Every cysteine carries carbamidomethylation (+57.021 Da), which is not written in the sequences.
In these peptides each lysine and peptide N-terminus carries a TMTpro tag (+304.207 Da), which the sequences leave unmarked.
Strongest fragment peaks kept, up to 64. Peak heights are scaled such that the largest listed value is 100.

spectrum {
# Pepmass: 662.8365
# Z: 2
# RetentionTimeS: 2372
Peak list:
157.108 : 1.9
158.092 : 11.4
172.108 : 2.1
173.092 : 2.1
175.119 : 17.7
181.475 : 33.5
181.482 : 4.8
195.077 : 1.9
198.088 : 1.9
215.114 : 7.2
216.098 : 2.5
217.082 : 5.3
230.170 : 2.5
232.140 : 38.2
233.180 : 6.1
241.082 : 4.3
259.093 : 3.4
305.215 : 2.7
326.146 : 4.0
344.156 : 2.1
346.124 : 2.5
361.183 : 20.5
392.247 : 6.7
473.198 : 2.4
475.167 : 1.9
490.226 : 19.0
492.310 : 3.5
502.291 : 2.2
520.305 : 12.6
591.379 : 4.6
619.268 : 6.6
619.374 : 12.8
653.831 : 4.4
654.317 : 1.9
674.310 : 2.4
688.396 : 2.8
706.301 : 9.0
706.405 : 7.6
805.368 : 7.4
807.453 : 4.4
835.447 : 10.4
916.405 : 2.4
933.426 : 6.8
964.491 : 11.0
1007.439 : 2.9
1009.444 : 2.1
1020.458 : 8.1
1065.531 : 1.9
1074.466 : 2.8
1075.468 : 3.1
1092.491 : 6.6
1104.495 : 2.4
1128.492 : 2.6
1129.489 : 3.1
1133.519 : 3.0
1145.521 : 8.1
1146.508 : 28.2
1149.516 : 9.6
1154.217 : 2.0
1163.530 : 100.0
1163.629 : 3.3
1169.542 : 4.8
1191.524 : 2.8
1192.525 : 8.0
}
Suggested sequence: SQVSEEEGR, firm
Calculated mass: 1323.6591 Da; Error: -0.5 ppm; Share of listed intensity explained: 49%; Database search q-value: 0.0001; Protein match: Protein 4.1 (Epb41, P48193); Position in protein: 94-102; Organism: Mus musculus; Order not shown by the fragments: none
Matched peaks:
* 157.108 = y1-H2O
* 158.092 = y1-NH3
* 175.119 = y1
* 215.114 = y2-NH3
* 217.082 = internal SE
* 232.140 = y2
* 241.082 = internal EE-H2O
* 259.093 = internal EE
* 305.215 = cleaved tag
* 344.156 = y3-NH3
* 346.124 = internal SEE
* 361.183 = y3
* 392.247 = b1
* 473.198 = y4-NH3
* 475.167 = internal SEEE
* 490.226 = y4
* 492.310 = a2
* 502.291 = b2-H2O
* 520.305 = b2
* 591.379 = a3
* 619.268 = y5
* 619.374 = b3
* 653.831 = precursor-H2O++
* 654.317 = precursor-NH3++
* 688.396 = b4-H2O
* 706.301 = y6
* 706.405 = b4
* 805.368 = y7
* 807.453 = a5
* 835.447 = b5
* 916.405 = y8-NH3
* 933.426 = y8
* 964.491 = b6
* 1133.519 = b8-NH3

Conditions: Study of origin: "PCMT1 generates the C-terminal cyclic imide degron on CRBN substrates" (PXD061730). Organisms in this study: Homo sapiens and Mus musculus. Sample details: run type: fraction series; material: hippocampus; tmt channels: wild type and Crbn knockout mice (4 each); fraction: 14. Proteolysis was carried out with trypsin. Note that the data were acquired on Orbitrap Eclipse with HCD fragmentation.